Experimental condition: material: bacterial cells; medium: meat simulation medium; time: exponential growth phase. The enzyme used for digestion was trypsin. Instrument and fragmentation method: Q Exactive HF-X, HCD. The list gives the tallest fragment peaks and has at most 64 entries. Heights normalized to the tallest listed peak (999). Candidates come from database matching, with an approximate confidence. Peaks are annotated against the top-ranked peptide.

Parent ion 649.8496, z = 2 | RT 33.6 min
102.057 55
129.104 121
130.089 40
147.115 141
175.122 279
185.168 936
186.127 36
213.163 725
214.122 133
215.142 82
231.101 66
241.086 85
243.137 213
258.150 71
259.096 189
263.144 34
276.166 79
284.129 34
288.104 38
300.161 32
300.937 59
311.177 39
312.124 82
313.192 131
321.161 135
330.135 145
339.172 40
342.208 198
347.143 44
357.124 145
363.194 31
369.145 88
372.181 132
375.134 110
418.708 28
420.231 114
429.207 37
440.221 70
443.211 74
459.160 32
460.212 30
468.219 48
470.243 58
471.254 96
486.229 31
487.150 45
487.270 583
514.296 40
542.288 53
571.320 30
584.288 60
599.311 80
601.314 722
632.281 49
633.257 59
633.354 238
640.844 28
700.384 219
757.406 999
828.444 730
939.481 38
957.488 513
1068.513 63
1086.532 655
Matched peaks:
175.122	y_1 +R
487.270	y_4 +PNT
601.314	y_5 +N
700.384	y_6 +V
757.406	y_7 +G
828.444	y_8 +A
957.488	y_9 +E
1086.532	y_10 +E
213.163	b_2 +VL
342.208	b_3 +E
471.254	b_4 +E
542.288	b_5 +A
599.311	b_6 +G
470.243	y_4-NH3
584.288	y_5-NH3
939.481	y_9-H2O
1068.513	y_10-H2O
185.168	a_2
514.296	a_5
571.320	a_6
640.844	prec-H2O^2+
186.127	internal-VN-CO
214.122	internal-VN
215.142	internal-LE-CO
231.101	internal-EE-CO
241.086	internal-EE-H2O
243.137	internal-LE
259.096	internal-EE
311.177	internal-VNP
312.124	internal-EEA-H2O
330.135	internal-EEA
372.181	internal-LEE
102.057	E immonium
Peptide candidates:
* VLEEAGVNPNTR, 0.99
Share of listed intensity explained: 79% | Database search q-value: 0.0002 | Source protein: Small ribosomal subunit protein uS13 (rpsM, A0A1D2JVK1) | Position in protein: 33-44 | Residues the ladder does not order: V1-L2, P9-T11